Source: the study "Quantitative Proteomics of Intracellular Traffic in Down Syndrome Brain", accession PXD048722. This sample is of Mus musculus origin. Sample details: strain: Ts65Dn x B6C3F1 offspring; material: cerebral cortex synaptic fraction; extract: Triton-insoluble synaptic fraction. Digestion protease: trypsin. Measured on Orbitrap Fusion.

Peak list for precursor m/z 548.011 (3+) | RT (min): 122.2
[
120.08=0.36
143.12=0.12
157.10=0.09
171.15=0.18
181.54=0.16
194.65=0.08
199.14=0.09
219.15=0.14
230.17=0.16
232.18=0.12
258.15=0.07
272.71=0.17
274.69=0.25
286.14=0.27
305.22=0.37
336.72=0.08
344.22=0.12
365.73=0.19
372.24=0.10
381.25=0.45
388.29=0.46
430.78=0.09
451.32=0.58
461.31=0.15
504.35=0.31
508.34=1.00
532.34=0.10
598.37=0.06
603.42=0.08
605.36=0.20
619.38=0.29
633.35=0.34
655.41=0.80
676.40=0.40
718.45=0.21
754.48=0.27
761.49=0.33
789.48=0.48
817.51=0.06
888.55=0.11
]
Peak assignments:
ion	m/z
y1	451.32
y2	508.34
y3	655.41
y4	754.48
b2	504.35
b3	619.38
b4	676.40
b5	789.48
b6	888.55
a5	761.49
int VV-CO	171.15
int VV	199.14
int DGL	286.14
int K[+304.2071]DG	605.36
int K[+304.2071]DGL	718.45
immonium F	120.08
whole tag	305.22
Potential peptides:
  AK[+304.2071]DGLVVFGK[+304.2071] | 99%
Elemental formula: C64[13C]14H130N14[15N]4O19 | Explained intensity: 63% | Bond coverage: 8 of 9 | From protein: Secernin-1 (Scrn1, Q9CZC8) | Organism: Mus musculus | Measured neutral mass: 1641.011 Da